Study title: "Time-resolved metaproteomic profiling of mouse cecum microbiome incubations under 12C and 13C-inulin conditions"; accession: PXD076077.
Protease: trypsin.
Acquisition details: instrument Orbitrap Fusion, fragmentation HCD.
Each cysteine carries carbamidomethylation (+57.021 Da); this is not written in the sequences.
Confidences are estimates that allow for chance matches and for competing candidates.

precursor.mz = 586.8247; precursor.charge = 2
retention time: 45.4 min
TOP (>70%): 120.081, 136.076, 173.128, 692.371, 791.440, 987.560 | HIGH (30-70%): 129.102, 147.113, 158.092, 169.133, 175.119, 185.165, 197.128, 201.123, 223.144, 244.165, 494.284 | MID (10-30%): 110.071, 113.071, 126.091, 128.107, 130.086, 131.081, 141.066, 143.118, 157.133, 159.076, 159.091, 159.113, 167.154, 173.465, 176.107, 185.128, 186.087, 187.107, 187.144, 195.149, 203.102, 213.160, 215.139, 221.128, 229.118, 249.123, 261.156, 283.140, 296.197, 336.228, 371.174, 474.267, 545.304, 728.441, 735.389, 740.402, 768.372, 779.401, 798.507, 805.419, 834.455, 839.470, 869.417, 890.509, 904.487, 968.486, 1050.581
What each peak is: {"y1 +R": 175.119, "y4 +LEG": 474.267, "y5 +A": 545.304, "y6 +F": 692.371, "y7 +V": 791.440, "y8 +V": 890.509, "y9 +P": 987.560, "y9^2+": 494.284, "b2 +NA": 186.087, "b3 +P": 283.140, "a2": 158.092, "internal-PVV": 296.197, "F immonium": 120.081}
Top candidate: NAPVVFALEGR (prob. 99%)
Monoisotopic mass: 1171.6350 Da; Bond coverage: 7 of 10; Precursor neutral mass: 1171.635 Da; Stretches of unproven order: N1-A2, L8-G10